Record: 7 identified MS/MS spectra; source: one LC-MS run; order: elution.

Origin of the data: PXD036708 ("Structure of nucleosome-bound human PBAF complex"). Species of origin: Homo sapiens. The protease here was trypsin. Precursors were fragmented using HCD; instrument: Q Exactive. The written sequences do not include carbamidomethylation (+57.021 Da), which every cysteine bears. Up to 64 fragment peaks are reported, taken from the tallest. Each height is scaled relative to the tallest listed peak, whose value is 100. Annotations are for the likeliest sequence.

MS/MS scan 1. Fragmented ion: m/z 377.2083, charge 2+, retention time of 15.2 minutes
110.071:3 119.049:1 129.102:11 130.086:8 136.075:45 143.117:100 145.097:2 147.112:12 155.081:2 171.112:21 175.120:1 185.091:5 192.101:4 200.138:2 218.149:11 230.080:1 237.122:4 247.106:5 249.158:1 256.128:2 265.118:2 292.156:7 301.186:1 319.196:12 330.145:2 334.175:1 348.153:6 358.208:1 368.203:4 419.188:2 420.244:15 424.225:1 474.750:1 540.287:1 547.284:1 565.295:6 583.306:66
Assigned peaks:
m/z 129.102: y1-H2O
m/z 130.086: y1-NH3
m/z 136.075: imm Y
m/z 143.117: a2
m/z 147.112: y1
m/z 171.112: b2
m/z 200.138: y2-H2O
m/z 218.149: y2
m/z 237.122: int(YT-CO)
m/z 247.106: int(YT-H2O)
m/z 265.118: int(YT)
m/z 292.156: y5(2+)
m/z 301.186: y3-H2O
m/z 319.196: y3
m/z 334.175: b3
m/z 368.203: p-H2O(2+)
m/z 420.244: y4
m/z 565.295: y5-H2O
m/z 583.306: y5
Likeliest peptide: GLYTTAK
Confidence in the match: 99%
Mods: none | Backbone bonds with an ion: 5 of 6 | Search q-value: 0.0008 | Residues whose order the peaks leave open: G1-L2

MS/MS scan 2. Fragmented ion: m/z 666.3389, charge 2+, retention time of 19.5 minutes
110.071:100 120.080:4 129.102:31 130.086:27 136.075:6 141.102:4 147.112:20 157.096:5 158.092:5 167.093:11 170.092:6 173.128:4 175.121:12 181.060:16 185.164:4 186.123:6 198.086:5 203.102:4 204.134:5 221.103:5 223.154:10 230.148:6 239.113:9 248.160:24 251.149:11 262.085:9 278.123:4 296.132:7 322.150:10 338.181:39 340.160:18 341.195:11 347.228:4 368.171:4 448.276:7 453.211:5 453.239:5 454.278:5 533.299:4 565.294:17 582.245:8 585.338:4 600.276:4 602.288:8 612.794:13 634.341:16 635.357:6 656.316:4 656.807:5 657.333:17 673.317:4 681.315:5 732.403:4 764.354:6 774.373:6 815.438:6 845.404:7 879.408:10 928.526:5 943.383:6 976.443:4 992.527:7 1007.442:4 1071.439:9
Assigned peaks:
m/z 110.071: imm H
m/z 120.080: imm F
m/z 129.102: y1-H2O
m/z 130.086: y1-NH3
m/z 147.112: y1
m/z 203.102: b2
m/z 221.103: int(TH-H2O)
m/z 223.154: int(HL-CO)
m/z 230.148: y2-H2O
m/z 239.113: int(TH)
m/z 248.160: y2
m/z 251.149: int(HL)
m/z 322.150: b3-H2O
m/z 340.160: b3
m/z 347.228: y3
m/z 448.276: y4
m/z 453.239: b4
m/z 565.294: y9(2+)
m/z 585.338: y5
m/z 600.276: b5
m/z 634.341: p-CH4SO(2+)
m/z 657.333: p-H2O(2+)
m/z 732.403: y6
m/z 815.438: y7-CH4SO
m/z 928.526: y8-CH4SO
m/z 992.527: y8
Likeliest peptide: TTHLM[Oxidation]FHTVTK
Confidence in the match: 99%
Mods: oxidation on M5 | Backbone bonds with an ion: 9 of 10 | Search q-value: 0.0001 | Residues whose order the peaks leave open: none
Likely interfering peptide: NM[Oxidation]QDM[Oxidation]VEDYR, 2+, precursor 666.76. Ions: b2 262.085, y2 338.181, y3 453.211, y5 681.315, y7 943.383, y8 1071.439

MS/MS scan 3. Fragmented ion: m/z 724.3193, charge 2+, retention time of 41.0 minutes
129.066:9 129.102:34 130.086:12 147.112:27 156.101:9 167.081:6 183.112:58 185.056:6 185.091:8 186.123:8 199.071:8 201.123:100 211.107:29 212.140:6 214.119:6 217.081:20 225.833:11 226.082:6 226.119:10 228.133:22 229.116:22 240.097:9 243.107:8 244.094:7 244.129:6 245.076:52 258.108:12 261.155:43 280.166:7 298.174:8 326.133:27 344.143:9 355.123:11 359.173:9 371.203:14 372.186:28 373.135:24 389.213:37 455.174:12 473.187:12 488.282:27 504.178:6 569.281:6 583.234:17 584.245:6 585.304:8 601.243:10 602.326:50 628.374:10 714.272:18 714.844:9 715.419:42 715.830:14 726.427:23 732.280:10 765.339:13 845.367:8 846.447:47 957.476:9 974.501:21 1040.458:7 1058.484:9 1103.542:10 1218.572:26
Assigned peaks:
m/z 129.102: y1-H2O
m/z 130.086: y1-NH3
m/z 147.112: y1
m/z 226.082: b2
m/z 765.339: y6
Likeliest peptide: [Gln->pyro-Glu]-QNSEQIDM[Oxidation]QDIK
Confidence in the match: 90%
Mods: cyclisation to pyroglutamate on the N-terminus and oxidation on M8 | Backbone bonds with an ion: 3 of 11 | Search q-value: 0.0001 | Residues whose order the peaks leave open: Q1-N2, S3-I6, D7-I11
Likely interfering peptide: EVDEQMLNVQNK, 2+, precursor 723.84. Ions: b2 229.116, y2 261.155, b3 344.143, y3 389.213, b4 473.187, y4 488.282, b5 601.243, y5 602.326, b7 845.367, y7 846.447, b9 1058.484, y10 1218.572

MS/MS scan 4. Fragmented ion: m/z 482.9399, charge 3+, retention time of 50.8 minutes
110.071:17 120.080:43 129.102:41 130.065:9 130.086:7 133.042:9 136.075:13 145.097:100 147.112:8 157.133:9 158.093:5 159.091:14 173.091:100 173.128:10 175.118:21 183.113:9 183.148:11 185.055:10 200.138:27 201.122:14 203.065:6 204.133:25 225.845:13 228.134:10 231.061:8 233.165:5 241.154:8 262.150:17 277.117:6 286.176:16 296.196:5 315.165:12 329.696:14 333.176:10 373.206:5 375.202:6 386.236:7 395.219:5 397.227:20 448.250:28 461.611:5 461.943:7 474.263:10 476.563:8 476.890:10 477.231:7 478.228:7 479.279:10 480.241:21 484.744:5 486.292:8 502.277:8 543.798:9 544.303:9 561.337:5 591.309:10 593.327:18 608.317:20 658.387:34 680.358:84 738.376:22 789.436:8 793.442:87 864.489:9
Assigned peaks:
m/z 158.093: y1-NH3
m/z 159.091: imm W
m/z 175.118: y1
m/z 329.696: y6(2+)
m/z 395.219: b6(2+)
m/z 448.250: y4
m/z 461.611: p-CH4SO(3+)
m/z 461.943: p-CH4SO(3+) iso1
m/z 543.798: b9(2+)
m/z 544.303: y5-NH3
m/z 561.337: y5
m/z 658.387: y6
m/z 789.436: b6
Likeliest peptide: IKLWTM[Oxidation]PISSVR
Confidence in the match: 90%
Mods: oxidation on M6 | Backbone bonds with an ion: 5 of 11 | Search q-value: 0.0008 | Residues whose order the peaks leave open: I1-M6, S10-V11
Likely interfering peptide: TAISLFEGK, 2+, precursor 483.26. Ions: y1 147.112, b2 173.091, y2 204.133, b3 286.176, y3 333.176, b4 373.206, y4 480.241, b5 486.292, y5 593.327, y6 680.358, y7 793.442

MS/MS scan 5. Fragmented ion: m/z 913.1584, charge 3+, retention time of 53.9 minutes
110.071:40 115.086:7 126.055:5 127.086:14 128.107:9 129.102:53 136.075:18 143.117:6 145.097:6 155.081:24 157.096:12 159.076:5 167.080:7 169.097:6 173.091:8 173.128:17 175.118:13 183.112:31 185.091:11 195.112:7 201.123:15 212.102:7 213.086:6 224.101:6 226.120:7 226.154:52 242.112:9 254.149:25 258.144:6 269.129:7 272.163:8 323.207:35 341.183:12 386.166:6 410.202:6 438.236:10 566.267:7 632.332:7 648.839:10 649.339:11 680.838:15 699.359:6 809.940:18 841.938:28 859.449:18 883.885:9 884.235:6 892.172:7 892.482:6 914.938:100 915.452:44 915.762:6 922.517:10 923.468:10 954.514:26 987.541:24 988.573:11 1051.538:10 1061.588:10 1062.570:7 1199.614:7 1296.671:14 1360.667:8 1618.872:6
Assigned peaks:
m/z 136.075: imm Y
m/z 173.128: a2
m/z 175.118: y1
m/z 183.112: b2-H2O
m/z 201.123: b2
m/z 254.149: b3-H2O
m/z 258.144: int(SGI)
m/z 272.163: b3
m/z 323.207: int(PKP)
m/z 341.183: b4-H2O
m/z 438.236: int(KPPD)
m/z 566.267: y4
m/z 648.839: y11-CH4SO(2+)
m/z 649.339: y11-CH4SO(2+) iso1
m/z 680.838: y11(2+)
m/z 699.359: b8-H2O
m/z 809.940: y14-CH4SO(2+)
m/z 841.938: y14(2+)
m/z 859.449: y7-CH4SO
m/z 922.517: y16-CH4SO(2+)
m/z 954.514: y16(2+)
m/z 987.541: y8-CH4SO
m/z 1051.538: y8
m/z 1061.588: y18(2+)
m/z 1199.614: y10-CH4SO
m/z 1296.671: y11-CH4SO
m/z 1360.667: y11
m/z 1618.872: y14-CH4SO
Likeliest peptide: VTASSGITIPKPPKPPDKPLM[Oxidation]PYMR
Confidence in the match: 85%
Mods: oxidation on M21 | Backbone bonds with an ion: 9 of 24 | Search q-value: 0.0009 | Residues whose order the peaks leave open: V1-T2, S4-I7, T8-I9, P10-K11, P12-K14, P15-D17, K18-M21, P22-M24

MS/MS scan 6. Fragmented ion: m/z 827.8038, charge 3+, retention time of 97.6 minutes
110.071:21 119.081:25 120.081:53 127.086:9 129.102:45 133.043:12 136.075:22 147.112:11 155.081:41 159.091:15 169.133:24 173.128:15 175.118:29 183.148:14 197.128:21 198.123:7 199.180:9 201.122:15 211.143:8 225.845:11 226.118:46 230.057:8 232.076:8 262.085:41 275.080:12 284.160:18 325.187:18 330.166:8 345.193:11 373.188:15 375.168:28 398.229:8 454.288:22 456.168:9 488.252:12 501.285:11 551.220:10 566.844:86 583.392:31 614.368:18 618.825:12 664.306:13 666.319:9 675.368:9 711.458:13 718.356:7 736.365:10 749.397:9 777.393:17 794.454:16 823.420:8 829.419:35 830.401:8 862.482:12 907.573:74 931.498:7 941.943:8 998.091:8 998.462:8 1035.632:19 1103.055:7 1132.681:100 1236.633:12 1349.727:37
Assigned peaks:
m/z 120.081: imm F
m/z 127.086: int(PG-CO)
m/z 133.043: imm C(cam)
m/z 155.081: int(PG)
m/z 169.133: int(PV-CO)
m/z 175.118: y1
m/z 183.148: int(IP-CO)
m/z 197.128: int(PV)
m/z 198.123: int(QP-CO)
m/z 211.143: int(IP)
m/z 226.118: int(QP)
m/z 262.085: b2
m/z 325.187: int(PVQ)
m/z 373.188: int(PGAF)
m/z 375.168: b3
m/z 454.288: y8(2+)
m/z 488.252: b4
m/z 566.844: y11(2+)
m/z 583.392: y5
m/z 618.825: b11(2+)
m/z 675.368: b12(2+)
m/z 718.356: b6-H2O
m/z 736.365: b6
m/z 907.573: y8
m/z 1035.632: y10
m/z 1132.681: y11
m/z 1236.633: b11
m/z 1349.727: b12
Likeliest peptide: TCLITFKPGAFIPGAPVQPVVLR
Confidence in the match: 99%
Mods: only the fixed ones | Backbone bonds with an ion: 10 of 22 | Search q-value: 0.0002 | Residues whose order the peaks leave open: T1-C2, T5-F6, K7-F11, G14-A15, P16-Q18, P19-L22

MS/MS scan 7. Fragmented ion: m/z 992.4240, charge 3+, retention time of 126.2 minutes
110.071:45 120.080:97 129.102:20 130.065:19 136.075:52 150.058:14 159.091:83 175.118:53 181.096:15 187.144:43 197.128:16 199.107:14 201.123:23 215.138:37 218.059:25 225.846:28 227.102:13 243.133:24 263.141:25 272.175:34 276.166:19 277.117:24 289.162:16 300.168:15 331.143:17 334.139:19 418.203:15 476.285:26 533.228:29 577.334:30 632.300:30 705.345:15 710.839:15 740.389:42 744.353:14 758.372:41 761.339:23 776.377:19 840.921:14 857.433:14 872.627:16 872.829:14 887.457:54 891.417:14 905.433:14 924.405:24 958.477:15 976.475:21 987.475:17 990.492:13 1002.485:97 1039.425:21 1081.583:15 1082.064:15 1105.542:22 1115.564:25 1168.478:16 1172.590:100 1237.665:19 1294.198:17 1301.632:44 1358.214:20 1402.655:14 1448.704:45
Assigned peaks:
m/z 120.080: imm F
m/z 136.075: imm Y
m/z 159.091: imm W
m/z 175.118: y1
m/z 272.175: a2
m/z 289.162: y2
m/z 300.168: b2
m/z 418.203: y3
m/z 533.228: y4
m/z 632.300: y5
m/z 744.353: b6
m/z 761.339: y6
m/z 857.433: b7
m/z 924.405: y7
m/z 1039.425: y8
m/z 1168.478: y9
Likeliest peptide: WILDTDIFNEWMNEEDYEVDENR
Confidence in the match: 99%
Mods: none | Backbone bonds with an ion: 12 of 22 | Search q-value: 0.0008 | Residues whose order the peaks leave open: W1-I2, L3-D6, F8-E14